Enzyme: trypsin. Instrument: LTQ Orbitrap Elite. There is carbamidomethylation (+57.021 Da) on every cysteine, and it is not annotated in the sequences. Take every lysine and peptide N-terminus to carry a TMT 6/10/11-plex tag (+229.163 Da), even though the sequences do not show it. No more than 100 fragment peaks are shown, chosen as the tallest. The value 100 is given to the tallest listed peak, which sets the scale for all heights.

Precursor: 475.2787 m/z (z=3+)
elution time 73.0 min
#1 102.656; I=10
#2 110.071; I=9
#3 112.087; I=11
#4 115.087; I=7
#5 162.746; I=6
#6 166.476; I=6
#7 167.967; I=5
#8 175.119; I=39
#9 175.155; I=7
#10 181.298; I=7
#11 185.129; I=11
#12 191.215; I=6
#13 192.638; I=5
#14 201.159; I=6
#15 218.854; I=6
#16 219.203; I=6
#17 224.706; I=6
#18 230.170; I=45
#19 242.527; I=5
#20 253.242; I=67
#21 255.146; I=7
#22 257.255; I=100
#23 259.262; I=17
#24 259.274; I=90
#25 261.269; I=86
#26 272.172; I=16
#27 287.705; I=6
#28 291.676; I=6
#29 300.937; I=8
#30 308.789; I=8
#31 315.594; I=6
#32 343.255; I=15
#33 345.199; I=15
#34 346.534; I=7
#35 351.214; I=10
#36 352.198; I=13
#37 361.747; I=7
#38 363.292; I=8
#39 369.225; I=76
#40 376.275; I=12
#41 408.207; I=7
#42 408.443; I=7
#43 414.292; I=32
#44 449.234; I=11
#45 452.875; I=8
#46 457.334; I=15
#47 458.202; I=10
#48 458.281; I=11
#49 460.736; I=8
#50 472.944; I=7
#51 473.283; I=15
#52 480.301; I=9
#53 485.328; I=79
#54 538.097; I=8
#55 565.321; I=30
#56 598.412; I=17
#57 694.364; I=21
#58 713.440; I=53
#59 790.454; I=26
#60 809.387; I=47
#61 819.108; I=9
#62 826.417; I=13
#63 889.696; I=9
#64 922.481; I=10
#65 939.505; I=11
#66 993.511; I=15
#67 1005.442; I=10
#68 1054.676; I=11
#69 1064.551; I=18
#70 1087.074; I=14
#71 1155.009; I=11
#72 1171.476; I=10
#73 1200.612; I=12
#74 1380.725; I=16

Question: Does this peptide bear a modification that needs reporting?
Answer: None to report.

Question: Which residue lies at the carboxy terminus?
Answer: Arginine [R].

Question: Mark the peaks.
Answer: 175.12 = y1 +R, 272.17 = y2 +P, 369.23 = y3 +P, 291.68 = y5++ +GR, 826.42 = y7 +DE, 939.51 = y8 +I, 343.26 = b1 +L, 414.29 = b2 +A, 485.33 = b3 +A, 598.41 = b4 +I, 713.44 = b5 +D, 255.15 = y2-NH3, 351.21 = y3-H2O, 352.20 = y3-NH3, 565.32 = y5-NH3, 694.36 = y6-NH3, 809.39 = y7-NH3, 922.48 = y8-NH3, 993.51 = y9-NH3, 1064.55 = y10-NH3, 457.33 = a3, 458.20 = DEGR internal, 112.09 = immonium R-NH3, 230.17 = whole tag

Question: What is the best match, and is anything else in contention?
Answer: LAAIDEGRPPR
Assignment confidence: 99%
Close rivals: none found